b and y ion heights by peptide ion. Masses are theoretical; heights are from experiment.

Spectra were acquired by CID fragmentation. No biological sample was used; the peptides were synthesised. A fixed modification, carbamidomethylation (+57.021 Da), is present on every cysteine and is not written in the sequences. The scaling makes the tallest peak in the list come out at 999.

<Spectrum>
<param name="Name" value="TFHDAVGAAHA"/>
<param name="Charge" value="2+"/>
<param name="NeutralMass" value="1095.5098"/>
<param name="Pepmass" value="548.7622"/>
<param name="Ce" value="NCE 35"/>
<x>227.11 249.12 263.14 298.15 298.66 336.16 369.19 386.18 400.19 424.70 426.21 435.71 498.24 501.21 504.24 525.28 572.25 596.32 671.31 711.34 728.34 799.37 848.40 870.41</x>
<RelativeIntensity>60 30 60 30 10 20 30 110 20 999 140 30 190 110 350 120 60 80 130 160 20 30 80 80</RelativeIntensity>
<ion>"y2" "b2" "y6++" "y3" "y7++" "b6++" "y4" "b3" "b8++" "y9++" "y5" "b9++" "y10++" "b4" "b10++" "y6" "b5" "y7" "b6" "y8" "b7" "b8" "y9" "b9"</ion>
</Spectrum>

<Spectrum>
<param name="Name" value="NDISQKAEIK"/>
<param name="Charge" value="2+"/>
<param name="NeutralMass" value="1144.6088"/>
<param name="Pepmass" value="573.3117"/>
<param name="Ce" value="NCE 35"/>
<x>230.08 260.20 294.69 343.16 343.68 358.72 379.20 389.24 402.23 430.19 443.72 458.78 460.28 500.26 516.29 558.25 588.37 686.35 716.43 757.38 803.46 886.43 916.55 999.51</x>
<RelativeIntensity>180 569 14 305 69 14 28 83 83 55 83 999 278 250 319 180 139 55 153 97 902 736 208 208</RelativeIntensity>
<ion>"b2" "y2" "y5++" "b3" "b6++" "y6++" "b7++" "y3" "y7++" "b4" "b8++" "y8++" "y4" "b9++" "y9++" "b5" "y5" "b6" "y6" "b7" "y7" "b8" "y8" "b9"</ion>
</Spectrum>

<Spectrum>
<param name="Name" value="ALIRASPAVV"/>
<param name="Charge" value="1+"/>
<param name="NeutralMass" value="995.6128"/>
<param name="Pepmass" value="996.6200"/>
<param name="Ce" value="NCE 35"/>
<x>385.24 454.31 472.28 525.35 543.31 612.38 699.41 709.44 780.47 812.50 879.54 925.58</x>
<RelativeIntensity>125 219 62 125 156 250 62 31 375 62 999 94</RelativeIntensity>
<ion>"y4" "b4" "y5" "b5" "y6" "b6" "y7" "b7" "b8" "y8" "b9" "y9"</ion>
</Spectrum>

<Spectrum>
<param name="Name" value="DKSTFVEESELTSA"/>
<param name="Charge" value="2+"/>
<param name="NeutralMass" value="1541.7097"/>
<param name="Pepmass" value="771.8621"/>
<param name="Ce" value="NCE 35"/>
<x>244.13 278.13 331.16 391.22 432.21 468.72 512.24 520.26 576.76 579.28 607.29 633.30 678.35 683.82 714.35 727.34 736.34 807.39 865.38 936.43 964.45 1023.46 1111.52 1152.51 1212.56 1265.59 1299.60 1366.64</x>
<RelativeIntensity>20 120 40 80 100 30 20 70 40 310 250 60 999 729 110 569 549 470 749 420 340 180 110 240 50 609 50 440</RelativeIntensity>
<ion>"b2" "y3" "b3" "y4" "b4" "b8++" "b9++" "y5" "b10++" "b5" "y6" "b11++" "b6" "b12++" "y13++" "b13++" "y7" "b7" "y8" "b8" "y9" "b9" "y10" "b10" "y11" "b11" "y12" "b12"</ion>
</Spectrum>

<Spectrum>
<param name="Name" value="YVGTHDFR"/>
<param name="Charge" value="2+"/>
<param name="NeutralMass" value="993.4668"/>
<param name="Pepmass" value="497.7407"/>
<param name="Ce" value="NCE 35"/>
<x>175.12 263.14 287.64 320.16 322.19 338.16 366.67 416.21 421.21 437.21 558.27 574.27 673.29 675.32 732.34 820.36 831.41</x>
<RelativeIntensity>20 150 60 20 999 10 320 150 30 60 30 140 829 80 929 20 20</RelativeIntensity>
<ion>"y1" "b2" "y4++" "b3" "y2" "y5++" "y6++" "y7++" "b4" "y3" "b5" "y4" "b6" "y5" "y6" "b7" "y7"</ion>
</Spectrum>

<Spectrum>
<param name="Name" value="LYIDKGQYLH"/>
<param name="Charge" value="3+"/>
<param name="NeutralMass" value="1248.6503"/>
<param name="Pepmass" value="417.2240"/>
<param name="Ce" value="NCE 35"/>
<x>277.15 373.20 430.72 487.26 568.79</x>
<RelativeIntensity>110 20 60 999 110</RelativeIntensity>
<ion>"b2" "y6++" "y7++" "y8++" "y9++"</ion>
</Spectrum>

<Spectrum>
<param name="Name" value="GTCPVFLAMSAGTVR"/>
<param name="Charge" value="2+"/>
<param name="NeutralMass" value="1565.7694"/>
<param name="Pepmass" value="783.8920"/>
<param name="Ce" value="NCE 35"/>
<x>274.19 319.11 361.19 375.24 416.16 432.26 453.25 503.29 515.23 526.78 576.32 590.33 624.84 662.30 704.86 721.37 755.38 775.38 792.40 846.42 905.49 977.46 1052.56 1064.49 1135.53 1151.62 1192.55 1248.68 1293.60 1392.67</x>
<RelativeIntensity>30 90 10 120 10 360 20 290 200 10 10 500 230 220 959 629 170 629 769 250 559 260 529 160 130 50 90 999 40 40</RelativeIntensity>
<ion>"y2" "b3" "y7++" "y3" "b4" "y4" "y9++" "y5" "b5" "y10++" "y11++" "y6" "y12++" "b6" "y13++" "y7" "y14++" "b7" "y8" "b8" "y9" "b9" "y10" "b10" "b11" "y11" "b12" "y12" "b13" "b14"</ion>
</Spectrum>

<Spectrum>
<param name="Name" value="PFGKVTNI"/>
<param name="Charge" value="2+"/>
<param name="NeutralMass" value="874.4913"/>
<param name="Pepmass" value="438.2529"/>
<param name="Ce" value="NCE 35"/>
<x>132.10 245.13 246.14 302.15 315.68 347.19 372.71 389.73 430.24 529.31 574.36 630.36 631.38 744.40 778.45</x>
<RelativeIntensity>20 220 80 30 10 40 60 10 120 50 20 110 999 80 390</RelativeIntensity>
<ion>"y1" "b2" "y2" "b3" "b6++" "y3" "b7++" "y7++" "b4" "b5" "y5" "b6" "y6" "b7" "y7"</ion>
</Spectrum>

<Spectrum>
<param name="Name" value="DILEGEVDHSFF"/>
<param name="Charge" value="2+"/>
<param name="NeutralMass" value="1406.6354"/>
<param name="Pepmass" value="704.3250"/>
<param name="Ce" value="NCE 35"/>
<x>229.12 313.15 342.20 400.19 469.21 471.24 504.74 528.27 533.73 537.25 548.25 590.27 621.79 646.81 652.27 657.31 751.34 756.38 871.40 880.38 937.41 1008.46 1066.45 1095.50 1179.53 1242.56</x>
<RelativeIntensity>95 59 143 12 12 178 12 36 12 71 48 701 500 24 214 131 202 155 71 83 654 107 369 274 202 999</RelativeIntensity>
<ion>"b2" "y2" "b3" "y3" "y8++" "b4" "b9++" "b5" "y9++" "y4" "b10++" "y10++" "b11++" "y11++" "y5" "b6" "y6" "b7" "b8" "y7" "y8" "b9" "y9" "b10" "y10" "b11"</ion>
</Spectrum>

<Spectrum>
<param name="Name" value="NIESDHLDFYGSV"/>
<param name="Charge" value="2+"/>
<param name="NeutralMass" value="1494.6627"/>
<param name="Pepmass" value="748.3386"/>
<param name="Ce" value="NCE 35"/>
<x>228.13 262.14 357.18 405.19 425.20 526.74 559.24 570.25 572.27 617.77 634.78 646.28 687.30 689.80 691.32 696.29 800.38 809.38 924.41 937.44 1052.47 1071.47 1139.50 1234.54 1268.54 1291.56 1378.59</x>
<RelativeIntensity>30 100 30 20 160 20 30 30 160 170 50 200 50 999 70 70 20 40 260 20 30 529 110 669 200 190 30</RelativeIntensity>
<ion>"b2" "y3" "b3" "b7++" "y4" "y9++" "b5" "y10++" "y5" "b10++" "y11++" "b11++" "y6" "b12++" "y12++" "b6" "y7" "b7" "b8" "y8" "y9" "b9" "y10" "b10" "y11" "b11" "b12"</ion>
</Spectrum>

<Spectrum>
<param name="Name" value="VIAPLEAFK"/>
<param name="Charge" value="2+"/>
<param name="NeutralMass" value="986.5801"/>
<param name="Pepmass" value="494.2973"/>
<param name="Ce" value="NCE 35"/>
<x>213.16 284.20 388.22 704.40 775.43 888.52</x>
<RelativeIntensity>310 150 110 350 999 20</RelativeIntensity>
<ion>"b2" "b3" "y7++" "y6" "y7" "y8"</ion>
</Spectrum>